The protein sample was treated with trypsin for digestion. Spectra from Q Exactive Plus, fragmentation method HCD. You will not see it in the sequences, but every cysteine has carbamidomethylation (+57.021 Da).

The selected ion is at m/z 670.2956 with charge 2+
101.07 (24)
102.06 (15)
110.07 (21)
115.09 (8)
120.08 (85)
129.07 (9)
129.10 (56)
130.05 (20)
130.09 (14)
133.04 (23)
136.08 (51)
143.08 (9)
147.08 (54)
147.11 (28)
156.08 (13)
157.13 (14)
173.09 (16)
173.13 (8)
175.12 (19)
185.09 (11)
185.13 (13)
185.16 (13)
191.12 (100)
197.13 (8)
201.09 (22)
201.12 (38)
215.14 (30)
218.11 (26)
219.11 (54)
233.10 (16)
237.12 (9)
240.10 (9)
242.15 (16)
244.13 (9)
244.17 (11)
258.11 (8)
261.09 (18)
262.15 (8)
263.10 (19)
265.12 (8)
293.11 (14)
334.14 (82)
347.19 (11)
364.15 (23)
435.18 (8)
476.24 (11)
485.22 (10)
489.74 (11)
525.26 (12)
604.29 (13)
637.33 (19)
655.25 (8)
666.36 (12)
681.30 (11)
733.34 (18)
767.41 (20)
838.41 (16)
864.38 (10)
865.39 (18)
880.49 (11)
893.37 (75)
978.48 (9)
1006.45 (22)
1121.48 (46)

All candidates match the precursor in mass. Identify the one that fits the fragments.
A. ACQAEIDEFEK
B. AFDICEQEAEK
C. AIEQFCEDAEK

Best fit: B
Looking at matched b and y ions, we get 1 for A, 10 for B and 3 for C.

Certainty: confident
Fragment ions:
mz,ion
101.07,immonium Q
102.06,immonium E
120.08,immonium F
129.10,y1-H2O
130.09,y1-NH3
133.04,immonium C(cam)
147.11,y1
191.12,a2
219.11,b2
334.14,b3
347.19,y3
476.24,y4
604.29,y5
733.34,y6
893.37,y7
1006.45,y8
1121.48,y9